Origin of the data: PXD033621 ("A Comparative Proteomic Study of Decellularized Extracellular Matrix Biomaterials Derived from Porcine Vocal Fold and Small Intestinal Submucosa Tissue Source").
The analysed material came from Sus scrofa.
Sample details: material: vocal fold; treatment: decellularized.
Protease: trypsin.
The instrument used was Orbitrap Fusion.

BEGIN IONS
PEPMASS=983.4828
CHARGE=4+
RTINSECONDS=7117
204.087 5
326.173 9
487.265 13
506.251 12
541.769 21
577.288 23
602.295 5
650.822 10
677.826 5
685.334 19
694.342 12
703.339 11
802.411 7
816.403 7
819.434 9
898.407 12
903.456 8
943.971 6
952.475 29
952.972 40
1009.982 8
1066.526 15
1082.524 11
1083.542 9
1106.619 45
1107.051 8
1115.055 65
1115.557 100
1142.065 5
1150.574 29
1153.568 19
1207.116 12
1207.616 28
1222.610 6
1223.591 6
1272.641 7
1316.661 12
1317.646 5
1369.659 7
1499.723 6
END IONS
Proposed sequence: HPPPAPADDLAAFSMLAPLDPLGHNYGVYTVTDQSPR
Estimated confidence: high
Modifications: none | Formula: C177H264N46O54S | Theoretical neutral mass: 3929.9047 Da | Precursor error: -0.7 ppm | Backbone bonds with an ion: 19 of 36 | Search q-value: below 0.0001
Matched peaks: int. PLD = 326.173 | y4+ = 487.265 | b10++ = 506.251 | b11++ = 541.769 | b12++ = 577.288 | y5+ = 602.295 | b13++ = 650.822 | y6-H2O+ = 685.334 | b14++ = 694.342 | y6+ = 703.339 | y7+ = 802.411 | b16++ = 816.403 | b9+ = 898.407 | y8+ = 903.456 | y17++ = 952.475 | y17++ isotope = 952.972 | y18++ = 1009.982 | y9+ = 1066.526 | b11+ = 1082.524 | y20++ = 1115.055 | y20++ isotope = 1115.557 | y21-NH3++ = 1142.065 | y21++ = 1150.574 | b12+ = 1153.568 | y22++ = 1207.116 | b24-H2O++ = 1207.616 | y11+ = 1222.610 | y23++ = 1272.641 | b14-H2O+ = 1369.659 | y13+ = 1499.723